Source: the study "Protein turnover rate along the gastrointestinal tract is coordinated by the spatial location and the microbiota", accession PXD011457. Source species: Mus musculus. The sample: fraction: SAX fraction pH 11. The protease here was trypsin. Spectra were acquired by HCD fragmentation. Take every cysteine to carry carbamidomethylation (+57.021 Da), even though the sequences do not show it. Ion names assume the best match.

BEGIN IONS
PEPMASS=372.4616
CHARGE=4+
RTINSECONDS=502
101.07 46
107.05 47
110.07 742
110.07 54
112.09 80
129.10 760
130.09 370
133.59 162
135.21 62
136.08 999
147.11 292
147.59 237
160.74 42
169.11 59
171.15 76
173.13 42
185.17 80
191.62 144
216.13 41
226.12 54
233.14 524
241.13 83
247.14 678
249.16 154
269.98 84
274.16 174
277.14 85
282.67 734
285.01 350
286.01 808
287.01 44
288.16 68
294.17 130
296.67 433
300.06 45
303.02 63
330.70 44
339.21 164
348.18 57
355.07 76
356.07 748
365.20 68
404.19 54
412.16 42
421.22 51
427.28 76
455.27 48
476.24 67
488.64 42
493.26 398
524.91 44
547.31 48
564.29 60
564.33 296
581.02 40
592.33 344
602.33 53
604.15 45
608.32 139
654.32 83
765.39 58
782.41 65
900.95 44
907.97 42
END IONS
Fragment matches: 147.11 y1, 782.41 y6, 294.17 b2, 147.59 b2^2+, 365.20 b3, 493.26 b4, 247.14 b4^2+, 592.33 b5, 296.67 b5^2+, 129.10 y1-H2O, 130.09 y1-NH3, 602.33 y5-NH3, 765.39 y6-NH3, 277.14 b2-NH3, 348.18 b3-NH3, 476.24 b4-NH3, 288.16 b5-NH3^2+, 564.33 a5, 421.22 int YTR, 455.27 int RAQV, 101.07 imm. Q, 110.07 imm. H, 112.09 imm. R-NH3, 136.08 imm. Y
Proposed peptide: HRAQVIYTRNTK (prob. 99%)
Modified residues: none
Chemical formula: C64H107N23O18
Theoretical neutral mass: 1485.8164 Da
Mass error: +0.6 ppm
Intensity explained: 53%
Bond coverage: 6 of 11
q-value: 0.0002
Taxon: Mus musculus
Neutral mass: 1485.817 Da
Order not fixed by the main ion series: H1-R2, Y7-T11